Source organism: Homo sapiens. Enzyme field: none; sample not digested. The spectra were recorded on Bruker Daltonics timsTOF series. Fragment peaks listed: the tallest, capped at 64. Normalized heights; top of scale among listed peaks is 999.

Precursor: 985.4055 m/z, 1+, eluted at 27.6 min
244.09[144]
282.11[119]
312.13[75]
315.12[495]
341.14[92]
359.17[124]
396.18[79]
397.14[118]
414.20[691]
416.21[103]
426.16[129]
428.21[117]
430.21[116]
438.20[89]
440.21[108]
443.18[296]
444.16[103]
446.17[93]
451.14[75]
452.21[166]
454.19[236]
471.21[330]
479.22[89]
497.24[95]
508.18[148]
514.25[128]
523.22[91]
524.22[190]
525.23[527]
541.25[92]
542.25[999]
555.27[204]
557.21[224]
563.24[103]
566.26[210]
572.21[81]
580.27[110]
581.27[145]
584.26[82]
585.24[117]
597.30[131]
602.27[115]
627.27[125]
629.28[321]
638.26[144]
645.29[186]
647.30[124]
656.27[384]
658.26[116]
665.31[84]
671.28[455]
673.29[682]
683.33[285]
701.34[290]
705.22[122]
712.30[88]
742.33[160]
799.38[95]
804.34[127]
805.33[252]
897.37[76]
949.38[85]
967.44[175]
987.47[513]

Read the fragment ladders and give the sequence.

A neutral mass of 984.398 Da follows from the precursor at m/z 985.4055 with charge 1+.

From the C-terminus, the y series, with water plus one proton (19.018) as its origin:
y? 444.16: +425.14 = a stretch of undetermined residues
y? 572.21: +128.05 = possibly Q, or A + G (order not shown)
y? 671.28: +99.07 = V
y? 742.33: +71.05 = A
Final y -> MH+: 243.08 = possibly D + Q, or E + N (order not shown)

b ladder (N-terminus first), start = proton (1.007):
b2 244.09: +243.08 = possibly D + Q, or E + N, or G + W (order not shown)
b3 315.12: +71.03 = A
b4 414.20: +99.08 = V
b5 471.21: +57.01 = G
b6 542.25: +71.04 = A
b7 673.29: +131.04 = M
b8 804.34: +131.05 = M
(MH+ - H2O) less the final b ion: 163.05 = Y

Together the steps give <gap 243.08>AVGAMMY, with each open stretch written as its mass.

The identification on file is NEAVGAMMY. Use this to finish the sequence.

NE accounts for the 243.08 gap (calc. 243.086).
Calculated mass 984.404 Da; observed 984.398 Da.

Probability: 99%
Assignments:
244.09 → b2
315.12 → b3
359.17 → int(VGAM)
396.18 → b4-18
414.20 → b4
444.16 → y3
454.19 → b5-17
471.21 → b5
525.23 → b6-17
542.25 → b6
572.21 → y5
645.29 → a7
656.27 → b7-17
671.28 → y6
673.29 → b7
742.33 → y7
804.34 → b8